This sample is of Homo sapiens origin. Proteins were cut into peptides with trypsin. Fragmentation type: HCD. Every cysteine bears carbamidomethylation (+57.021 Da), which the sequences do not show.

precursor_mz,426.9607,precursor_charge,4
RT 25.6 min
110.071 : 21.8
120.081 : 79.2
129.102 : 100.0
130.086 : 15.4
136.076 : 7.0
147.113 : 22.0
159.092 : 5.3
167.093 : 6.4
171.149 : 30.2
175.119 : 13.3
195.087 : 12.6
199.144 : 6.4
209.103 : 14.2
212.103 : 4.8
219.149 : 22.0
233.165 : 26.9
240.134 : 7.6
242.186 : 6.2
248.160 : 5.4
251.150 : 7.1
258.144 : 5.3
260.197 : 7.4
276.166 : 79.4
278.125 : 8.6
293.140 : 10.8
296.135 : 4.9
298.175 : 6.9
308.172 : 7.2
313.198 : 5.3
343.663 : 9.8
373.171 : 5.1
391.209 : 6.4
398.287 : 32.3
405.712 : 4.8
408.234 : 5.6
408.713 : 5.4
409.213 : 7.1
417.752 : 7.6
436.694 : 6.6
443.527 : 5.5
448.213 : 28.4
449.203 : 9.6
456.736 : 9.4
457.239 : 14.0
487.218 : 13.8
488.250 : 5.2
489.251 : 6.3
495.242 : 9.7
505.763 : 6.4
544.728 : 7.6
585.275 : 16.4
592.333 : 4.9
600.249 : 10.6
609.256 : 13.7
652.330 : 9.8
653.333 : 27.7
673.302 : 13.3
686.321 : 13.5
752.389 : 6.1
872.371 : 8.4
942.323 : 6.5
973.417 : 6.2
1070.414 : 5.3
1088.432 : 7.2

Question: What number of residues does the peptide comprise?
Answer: Length: 15 residues.

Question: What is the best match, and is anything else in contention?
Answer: {"VFLKEDTGETHGDTR": "firm, 99%"}

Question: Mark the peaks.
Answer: H immonium (110.07), F immonium (120.08), int. HG-CO (167.09), y1 (175.12), int. HG (195.09), a2 (219.15), int. KE-H2O (240.13), int. LK (242.19), int. KE (258.14), y2 (276.17), int. THG-H2O (278.13), y5 2+ (293.14), int. THG (296.14), y6 2+ (343.66), int. KED (373.17), b7-NH3 2+ (408.71), y8 2+ (436.69), y4 (448.21), y12 3+ (449.20), y9 2+ (487.22), y10 2+ (544.73), y5 (585.28), y11-H2O 2+ (600.25), y11 2+ (609.26), y12 2+ (673.30), y6 (686.32)

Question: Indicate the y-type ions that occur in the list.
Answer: y1, y2, y4, y5, y6, y8, y9, y10, y11 and y12.

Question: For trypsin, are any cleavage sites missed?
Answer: 1, C-terminal to K4.

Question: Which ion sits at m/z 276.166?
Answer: The ion at m/z 276.166 is y2, corresponding to the last 2 residues (TR), charge 1+.

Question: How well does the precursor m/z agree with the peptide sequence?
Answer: The calculated value is m/z 426.9601, and the resulting error is +1.3 ppm.